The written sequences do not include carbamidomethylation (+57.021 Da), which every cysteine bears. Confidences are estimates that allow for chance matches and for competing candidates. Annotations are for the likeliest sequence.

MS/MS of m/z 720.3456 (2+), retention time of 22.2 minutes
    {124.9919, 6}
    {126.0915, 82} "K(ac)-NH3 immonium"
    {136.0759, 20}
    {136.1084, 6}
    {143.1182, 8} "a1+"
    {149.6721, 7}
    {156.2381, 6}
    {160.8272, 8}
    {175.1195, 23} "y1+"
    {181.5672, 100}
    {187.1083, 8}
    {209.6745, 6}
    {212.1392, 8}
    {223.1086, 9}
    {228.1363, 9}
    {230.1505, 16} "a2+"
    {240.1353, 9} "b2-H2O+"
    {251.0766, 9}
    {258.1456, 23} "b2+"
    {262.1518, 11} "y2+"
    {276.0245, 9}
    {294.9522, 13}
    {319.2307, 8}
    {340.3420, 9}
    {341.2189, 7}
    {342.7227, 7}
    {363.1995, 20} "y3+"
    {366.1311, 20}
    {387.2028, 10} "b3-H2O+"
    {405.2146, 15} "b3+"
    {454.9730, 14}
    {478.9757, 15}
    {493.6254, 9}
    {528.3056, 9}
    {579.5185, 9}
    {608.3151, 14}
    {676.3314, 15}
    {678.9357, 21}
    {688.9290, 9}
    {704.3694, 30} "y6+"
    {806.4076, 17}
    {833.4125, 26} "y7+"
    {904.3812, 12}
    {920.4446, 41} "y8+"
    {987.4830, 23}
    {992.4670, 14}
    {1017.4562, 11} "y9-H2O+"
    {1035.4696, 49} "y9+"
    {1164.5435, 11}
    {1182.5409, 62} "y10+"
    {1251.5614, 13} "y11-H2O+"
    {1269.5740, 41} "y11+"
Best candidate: K[Acetyl]SFDSEGNK[Acetyl]TSR [0.90]
Modified residues: acetylation on K1 and acetylation on K9
Chemical formula: C59H94N18O24
Explained intensity: 51%
From protein: DNA repair protein XRS2 (XRS2, P33301)
Residues: 609-620
Precursor neutral mass: 1438.677 Da
Stretches of unproven order: G7-K9

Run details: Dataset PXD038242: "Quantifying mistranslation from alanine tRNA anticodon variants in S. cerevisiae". Species: Saccharomyces cerevisiae. Sample details: material: cells; medium: medium lacking leucine and uracil. The protease here was trypsin. Fragmentation: HCD; instrument: Orbitrap Eclipse.